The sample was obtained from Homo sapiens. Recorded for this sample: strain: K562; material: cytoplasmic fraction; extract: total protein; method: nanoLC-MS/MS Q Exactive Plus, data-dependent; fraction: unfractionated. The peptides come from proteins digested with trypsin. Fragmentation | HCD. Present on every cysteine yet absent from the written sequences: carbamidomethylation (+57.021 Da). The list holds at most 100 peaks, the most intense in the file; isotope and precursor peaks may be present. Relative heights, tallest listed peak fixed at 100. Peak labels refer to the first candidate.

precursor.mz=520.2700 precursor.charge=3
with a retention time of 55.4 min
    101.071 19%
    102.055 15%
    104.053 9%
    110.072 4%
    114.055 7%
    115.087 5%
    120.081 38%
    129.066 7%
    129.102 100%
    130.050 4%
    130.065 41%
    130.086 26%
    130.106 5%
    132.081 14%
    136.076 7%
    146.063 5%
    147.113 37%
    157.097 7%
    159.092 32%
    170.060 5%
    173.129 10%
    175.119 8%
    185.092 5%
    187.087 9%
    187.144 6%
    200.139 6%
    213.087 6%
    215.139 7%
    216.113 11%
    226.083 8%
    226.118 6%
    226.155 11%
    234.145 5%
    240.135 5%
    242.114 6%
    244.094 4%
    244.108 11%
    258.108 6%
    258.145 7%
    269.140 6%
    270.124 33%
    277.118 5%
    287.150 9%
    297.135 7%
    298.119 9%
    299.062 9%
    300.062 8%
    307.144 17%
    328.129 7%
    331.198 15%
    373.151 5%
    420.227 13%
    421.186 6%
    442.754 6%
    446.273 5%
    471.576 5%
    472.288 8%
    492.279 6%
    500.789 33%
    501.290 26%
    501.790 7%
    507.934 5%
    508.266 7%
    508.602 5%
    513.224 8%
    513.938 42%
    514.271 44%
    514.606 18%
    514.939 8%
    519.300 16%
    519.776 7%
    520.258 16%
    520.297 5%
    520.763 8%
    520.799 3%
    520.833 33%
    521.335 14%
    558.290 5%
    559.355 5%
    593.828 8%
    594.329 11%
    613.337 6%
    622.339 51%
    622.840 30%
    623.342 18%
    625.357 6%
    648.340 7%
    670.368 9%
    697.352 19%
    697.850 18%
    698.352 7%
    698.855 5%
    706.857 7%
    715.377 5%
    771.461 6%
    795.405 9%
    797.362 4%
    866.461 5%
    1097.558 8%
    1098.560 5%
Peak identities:
147.113 y1 +K
771.461 y6
500.789 y8^2 +TQ
593.828 y9^2 +W
622.339 y10^2 +G
715.377 y11^2 +W
373.151 b3 +Q(+0.98)WG
129.102 y1-H2O
130.086 y1-NH3
492.279 y8-NH3^2
613.337 y10-H2O^2
298.119 b2-H2O
102.055 a1
101.071 immonium Q
159.092 immonium W
501.290 y8^2 iso1
501.790 y8^2 iso2
622.840 y10^2 iso1
623.342 y10^2 iso2
Sequences that fit:
#1 Q(+0.98)WGWTQGRWPKK (0.95)
Mods: deamidation on Q1
Molecular formula: C74H103N21O17
Protein: Large ribosomal subunit protein uL22 (RPL17, P18621)
Taxon: Homo sapiens
Precursor neutral mass: 1557.788 Da